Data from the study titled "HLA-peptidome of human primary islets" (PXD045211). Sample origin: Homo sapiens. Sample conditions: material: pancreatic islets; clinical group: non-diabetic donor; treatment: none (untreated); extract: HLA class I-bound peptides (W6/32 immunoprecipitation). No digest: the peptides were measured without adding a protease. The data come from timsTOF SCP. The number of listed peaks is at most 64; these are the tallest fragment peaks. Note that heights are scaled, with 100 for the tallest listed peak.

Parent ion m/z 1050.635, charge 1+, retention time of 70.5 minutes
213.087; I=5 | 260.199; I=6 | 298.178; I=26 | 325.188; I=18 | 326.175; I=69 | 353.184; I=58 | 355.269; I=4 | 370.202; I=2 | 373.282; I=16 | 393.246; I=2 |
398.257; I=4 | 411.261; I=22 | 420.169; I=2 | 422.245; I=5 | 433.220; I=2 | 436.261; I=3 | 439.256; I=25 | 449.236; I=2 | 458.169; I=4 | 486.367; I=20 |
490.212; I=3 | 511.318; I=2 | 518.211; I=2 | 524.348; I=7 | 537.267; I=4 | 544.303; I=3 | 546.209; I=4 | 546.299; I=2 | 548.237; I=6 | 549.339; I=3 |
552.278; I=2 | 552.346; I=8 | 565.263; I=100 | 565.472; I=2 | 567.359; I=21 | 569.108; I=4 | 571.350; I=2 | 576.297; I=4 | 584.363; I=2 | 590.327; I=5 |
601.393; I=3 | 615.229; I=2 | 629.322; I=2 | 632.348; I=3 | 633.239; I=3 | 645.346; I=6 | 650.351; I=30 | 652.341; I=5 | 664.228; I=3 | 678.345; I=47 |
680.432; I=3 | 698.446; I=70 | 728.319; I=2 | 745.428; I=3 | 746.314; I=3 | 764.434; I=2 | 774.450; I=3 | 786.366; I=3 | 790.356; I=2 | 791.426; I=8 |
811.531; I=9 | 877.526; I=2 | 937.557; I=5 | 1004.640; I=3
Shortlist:
- (pyro)-QQLPDILKI: 0.99
Modifications: cyclisation to pyroglutamate on the N-terminus | Molecular formula: C49H83N11O14 | Monoisotopic mass: 1049.6121 Da | Cleavages seen: 6 of 8 | Taxon: Homo sapiens | Observed mass: 1049.628 Da
Peak assignments: 213.087 (int. PD), 260.199 (y(2)), 325.188 (a(3)), 326.175 (int. LPD), 353.184 (b(3)), 355.269 (y(3)-H2O), 373.282 (y(3)), 439.256 (int. LPDI), 486.367 (y(4)), 537.267 (a(5)), 548.237 (b(5)-NH3), 565.263 (b(5)), 567.359 (int. PDILK), 584.363 (y(5)-NH3), 601.393 (y(5)), 650.351 (a(6)), 678.345 (b(6)), 680.432 (y(6)-H2O), 698.446 (y(6)), 791.426 (b(7)), 811.531 (y(7))